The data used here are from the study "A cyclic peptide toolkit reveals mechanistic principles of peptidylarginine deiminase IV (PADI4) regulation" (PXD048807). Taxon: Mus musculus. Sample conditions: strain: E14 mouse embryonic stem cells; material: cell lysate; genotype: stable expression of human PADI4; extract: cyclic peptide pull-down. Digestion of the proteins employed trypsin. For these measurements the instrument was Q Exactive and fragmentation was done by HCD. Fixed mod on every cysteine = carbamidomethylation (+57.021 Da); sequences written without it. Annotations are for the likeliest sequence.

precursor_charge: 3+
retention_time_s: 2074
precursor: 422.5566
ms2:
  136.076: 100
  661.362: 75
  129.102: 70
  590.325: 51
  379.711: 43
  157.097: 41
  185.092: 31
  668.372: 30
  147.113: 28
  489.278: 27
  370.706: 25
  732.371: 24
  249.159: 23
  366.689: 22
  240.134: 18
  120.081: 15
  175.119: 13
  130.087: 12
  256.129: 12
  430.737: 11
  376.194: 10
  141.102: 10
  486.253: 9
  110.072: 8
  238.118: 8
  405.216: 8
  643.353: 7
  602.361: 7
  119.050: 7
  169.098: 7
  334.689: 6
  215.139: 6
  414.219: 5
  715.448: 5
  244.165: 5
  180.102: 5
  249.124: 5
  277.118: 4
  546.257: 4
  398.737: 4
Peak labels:
m/z 136.076: imm(Y)
m/z 175.119: y1
m/z 249.159: a2
m/z 334.689: y6-CH4SO²⁺
m/z 366.689: y6²⁺
m/z 398.737: y7-CH4SO²⁺
m/z 430.737: y7²⁺
m/z 486.253: y8-H2O²⁺
m/z 668.372: y6-CH4SO
m/z 732.371: y6
Putative peptide: YLEKPM[+15.9949]EIAR [0.90]
PTMs: oxidation on M6 | Formula: C56H92N14O17S | Calculated mass: 1264.6486 Da | Mass error: -0.5 ppm | Matched intensity: 30% | Bond coverage: 3 of 9 | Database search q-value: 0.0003 | Organism: Mus musculus